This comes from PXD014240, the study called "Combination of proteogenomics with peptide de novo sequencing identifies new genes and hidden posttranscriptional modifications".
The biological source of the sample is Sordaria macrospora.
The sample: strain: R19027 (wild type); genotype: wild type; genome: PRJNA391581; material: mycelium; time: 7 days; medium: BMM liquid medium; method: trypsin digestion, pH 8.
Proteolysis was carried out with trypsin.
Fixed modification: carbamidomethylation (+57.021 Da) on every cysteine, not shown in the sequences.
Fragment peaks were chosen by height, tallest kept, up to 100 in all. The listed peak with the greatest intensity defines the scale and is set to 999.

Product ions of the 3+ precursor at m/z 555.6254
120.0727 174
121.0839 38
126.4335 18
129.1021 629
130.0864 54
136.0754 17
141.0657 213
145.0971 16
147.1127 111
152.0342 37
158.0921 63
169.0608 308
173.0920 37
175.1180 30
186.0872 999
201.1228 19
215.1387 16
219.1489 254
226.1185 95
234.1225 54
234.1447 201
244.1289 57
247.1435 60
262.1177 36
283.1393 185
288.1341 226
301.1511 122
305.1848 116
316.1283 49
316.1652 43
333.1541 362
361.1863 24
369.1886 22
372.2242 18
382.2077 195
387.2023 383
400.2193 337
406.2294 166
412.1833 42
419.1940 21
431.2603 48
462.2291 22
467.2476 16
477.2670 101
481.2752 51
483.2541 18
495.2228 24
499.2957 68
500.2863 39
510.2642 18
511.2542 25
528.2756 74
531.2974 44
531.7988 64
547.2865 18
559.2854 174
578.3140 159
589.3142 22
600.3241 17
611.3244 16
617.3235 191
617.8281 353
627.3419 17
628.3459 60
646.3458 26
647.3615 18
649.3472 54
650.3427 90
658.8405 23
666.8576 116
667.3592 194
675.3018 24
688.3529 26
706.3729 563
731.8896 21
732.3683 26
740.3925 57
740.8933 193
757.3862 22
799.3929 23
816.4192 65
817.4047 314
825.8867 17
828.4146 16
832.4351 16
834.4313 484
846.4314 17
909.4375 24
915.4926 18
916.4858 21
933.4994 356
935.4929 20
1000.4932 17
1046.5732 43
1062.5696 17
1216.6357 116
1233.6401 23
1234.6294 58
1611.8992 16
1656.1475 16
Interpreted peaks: 147.1127 y(1) | 234.1447 y(2) | 305.1848 y(3) | 406.2294 y(4) | 477.2670 y(5) | 578.3140 y(6) | 649.3472 y(7) | 706.3729 y(8) | 834.4313 y(9) | 933.4994 y(10) | 531.2974 y(11) 2+ | 1233.6401 y(13) | 617.3235 y(13) 2+ | 666.8576 y(14) 2+ | 740.3925 y(15) 2+ | 186.0872 b(2) | 333.1541 b(3) | 732.3683 b(7) | 129.1021 y(1)-H2O | 130.0864 y(1)-NH3 | 816.4192 y(9)-H2O | 817.4047 y(9)-NH3 | 915.4926 y(10)-H2O | 169.0608 b(2)-NH3 | 316.1283 b(3)-NH3 | 158.0921 a(2) | 145.0971 internal AT-CO | 173.0920 internal AT | 219.1489 internal FV-CO | 234.1225 internal NF-CO | 244.1289 internal DK | 247.1435 internal FV | 262.1177 internal NF | 301.1511 internal GDK | 361.1863 internal NFV | 400.2193 internal VGDK | 419.1940 internal FVGD
Leading candidate: ANFVGDKVQGATATASK, probability 99%
Molecular formula: C71H117N21O25; Bond coverage: 14 of 16; Source protein: Glucose-repressible protein (SMACR_02601, A0A8S9A659); Position in protein: 8-24; Protein's organism: Sordaria macrospora; Measured neutral mass: 1663.854 Da; Specificity: one end was not made by the enzyme